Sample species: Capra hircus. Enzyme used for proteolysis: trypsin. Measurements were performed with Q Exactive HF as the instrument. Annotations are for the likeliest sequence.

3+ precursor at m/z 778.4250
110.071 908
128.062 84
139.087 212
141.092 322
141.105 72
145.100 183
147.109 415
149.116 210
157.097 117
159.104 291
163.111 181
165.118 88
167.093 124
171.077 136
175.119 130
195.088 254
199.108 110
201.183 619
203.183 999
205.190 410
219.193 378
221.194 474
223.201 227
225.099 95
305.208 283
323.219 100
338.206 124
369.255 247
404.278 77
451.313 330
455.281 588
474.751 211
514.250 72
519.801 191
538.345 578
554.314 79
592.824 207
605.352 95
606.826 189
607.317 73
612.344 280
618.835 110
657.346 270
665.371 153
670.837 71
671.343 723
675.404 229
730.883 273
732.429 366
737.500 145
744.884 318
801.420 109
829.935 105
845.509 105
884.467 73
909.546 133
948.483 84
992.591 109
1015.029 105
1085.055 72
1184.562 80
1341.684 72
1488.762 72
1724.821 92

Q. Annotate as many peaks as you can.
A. y1 +K[iTRAQ8plex] (451.31) | y2 +S (538.35) | y3 +H (675.40) | y3++ (338.21) | y4 +G (732.43) | y5 +L (845.51) | y6 +F (992.59) | b1 +[iTRAQ8plex]-K[iTRAQ8plex] (737.50) | b1++ (369.26) | b3 +GD (909.55) | b3++ (455.28) | b4++ +E (519.80) | b5++ +C[Propionamide] (606.83) | b6 +E (1341.68) | b6++ (671.34) | b7 +F (1488.76) | b7++ (744.88) | b8++ +L (801.42) | b9++ +G (829.94) | imm(H) (110.07) | whole tag (305.21)

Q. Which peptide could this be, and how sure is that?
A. [iTRAQ8plex]-K[iTRAQ8plex]GDEC[Propionamide]EFLGHSK[iTRAQ8plex] [90%]

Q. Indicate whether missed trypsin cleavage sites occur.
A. 1: after K1.

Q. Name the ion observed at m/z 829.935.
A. Assignment for m/z 829.935: b9++, i.e. the first 9 residues (KGDECEFLG), charge 2+.